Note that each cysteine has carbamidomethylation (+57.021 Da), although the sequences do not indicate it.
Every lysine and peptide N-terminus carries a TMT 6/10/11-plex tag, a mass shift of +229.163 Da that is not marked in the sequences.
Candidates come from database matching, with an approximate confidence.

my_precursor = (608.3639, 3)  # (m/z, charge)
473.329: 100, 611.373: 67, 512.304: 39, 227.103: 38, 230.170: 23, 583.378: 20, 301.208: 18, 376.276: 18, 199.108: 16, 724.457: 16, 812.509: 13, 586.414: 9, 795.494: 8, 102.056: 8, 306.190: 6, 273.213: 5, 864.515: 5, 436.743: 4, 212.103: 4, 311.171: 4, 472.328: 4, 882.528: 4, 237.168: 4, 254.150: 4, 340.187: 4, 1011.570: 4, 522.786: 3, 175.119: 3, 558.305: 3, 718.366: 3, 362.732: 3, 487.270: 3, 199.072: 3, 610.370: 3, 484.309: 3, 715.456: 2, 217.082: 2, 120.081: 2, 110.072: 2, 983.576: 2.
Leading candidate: APNVLASEPEIPK
Est. probability: 0.99
Modified residues: only the fixed ones
Elemental formula: C77[13C]8H141N17[15N]2O24
Calculated monoisotopic mass: 1822.0606 Da
Precursor mass error: +5.1 ppm
Bond coverage: 11 of 12
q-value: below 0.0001
Neutral mass: 1822.070 Da
Assignments: 376.276 (y1); 473.329 (y2); 237.168 (y2 2+); 586.414 (y3); 715.456 (y4); 812.509 (y5); 301.208 (b1); 512.304 (b3); 611.373 (b4); 724.457 (b5); 795.494 (b6); 882.528 (b7); 1011.570 (b8); 864.515 (b7-H2O); 273.213 (a1); 484.309 (a3); 583.378 (a4); 983.576 (a8); 199.072 (int(SE-H2O)); 199.108 (int(EP-CO)); 212.103 (int(PN)); 217.082 (int(SE)); 227.103 (int(EP)); 311.171 (int(PNV)); 340.187 (int(PEI)); 102.056 (imm. E); 230.170 (intact tag)

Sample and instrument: The sample material stems from Mus musculus. Sample details: material: skeletal muscle. The proteins were cleaved with trypsin. The peptides were measured on Q Exactive HF.